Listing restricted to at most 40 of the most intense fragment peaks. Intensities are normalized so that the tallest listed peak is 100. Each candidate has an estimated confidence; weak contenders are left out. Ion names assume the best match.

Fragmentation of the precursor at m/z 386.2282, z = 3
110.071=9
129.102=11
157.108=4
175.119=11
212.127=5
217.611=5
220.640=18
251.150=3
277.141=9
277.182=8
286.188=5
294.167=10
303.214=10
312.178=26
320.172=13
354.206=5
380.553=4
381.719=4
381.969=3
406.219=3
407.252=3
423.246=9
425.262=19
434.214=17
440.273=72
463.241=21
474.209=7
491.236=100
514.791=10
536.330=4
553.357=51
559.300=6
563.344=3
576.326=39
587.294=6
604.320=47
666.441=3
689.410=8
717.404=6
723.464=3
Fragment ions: y2 +RK 303.214, y3 +H 440.273, y3^2 220.640, y4 +I 553.357, y4^2 277.182, y5 +L 666.441, y6 +G 723.464, b2 +RY 320.172, b3 +N 434.214, b3^2 217.611, b4 +G 491.236, b5 +L 604.320, b6 +I 717.404, y1-18 129.102, y2-17 286.188, y3-17 423.246, y3-17^2 212.127, y4-17 536.330, b4-17 474.209, b5-17 587.294, a3 406.219, a4 463.241, a5 576.326, a6 689.410, precursor-17^3 380.553, int(IH) 251.150, int(HR) 294.167, int(IHR) 407.252, imm(H) 110.071
Peptide: RYNGLIHRK [99%]
Mods: none
Mass error: +0.2 ppm
Intensity explained: 83%
Bonds covered: 6 of 8
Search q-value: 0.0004
Protein match: Large ribosomal subunit protein eL28 (RPL28, P46779)
Position in protein: 39-47
Taxon: Homo sapiens
Residues whose order the peaks leave open: R1-Y2, R8-K9

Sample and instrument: The sample was taken from Homo sapiens. Sample conditions: extract: HLA-I bound peptides (immunoprecipitation). Which protease was used? None; the peptides were measured undigested. MS instrument: Orbitrap Fusion Lumos | fragmentation: HCD.